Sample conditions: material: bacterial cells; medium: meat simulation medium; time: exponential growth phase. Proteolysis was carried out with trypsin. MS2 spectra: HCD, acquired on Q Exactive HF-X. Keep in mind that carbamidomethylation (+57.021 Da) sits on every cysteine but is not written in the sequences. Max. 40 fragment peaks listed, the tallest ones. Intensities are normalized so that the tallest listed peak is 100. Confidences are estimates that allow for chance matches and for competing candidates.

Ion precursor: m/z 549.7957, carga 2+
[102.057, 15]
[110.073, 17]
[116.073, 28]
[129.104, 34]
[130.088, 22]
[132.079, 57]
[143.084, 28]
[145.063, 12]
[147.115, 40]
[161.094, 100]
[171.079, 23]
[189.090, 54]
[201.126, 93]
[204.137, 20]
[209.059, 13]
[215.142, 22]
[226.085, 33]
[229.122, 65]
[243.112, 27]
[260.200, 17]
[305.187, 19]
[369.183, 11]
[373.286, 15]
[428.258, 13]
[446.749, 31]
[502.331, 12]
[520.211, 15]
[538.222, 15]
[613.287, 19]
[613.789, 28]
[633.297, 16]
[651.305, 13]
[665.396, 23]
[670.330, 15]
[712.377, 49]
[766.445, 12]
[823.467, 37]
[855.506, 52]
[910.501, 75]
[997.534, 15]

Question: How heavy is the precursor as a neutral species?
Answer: The expression (m/z − 1.00728) × 2 evaluates to 1097.577 Da.

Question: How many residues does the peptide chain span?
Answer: 10 amino acid residues.

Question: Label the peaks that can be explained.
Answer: y1 at 147.115 | y2 at 260.200 | y3 at 373.286 | y4 at 502.331 | y5 at 665.396 | y6 at 766.445 | y7 at 823.467 | y8 at 910.501 | y9 at 997.534 | b2 at 189.090 | y1-H2O at 129.104 | y1-NH3 at 130.088 | y8-H2O^2 at 446.749 | b2-H2O at 171.079 | a2 at 161.094 | E immonium at 102.057

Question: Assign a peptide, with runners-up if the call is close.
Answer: TSSGTYEIIK
Posterior probability: 0.99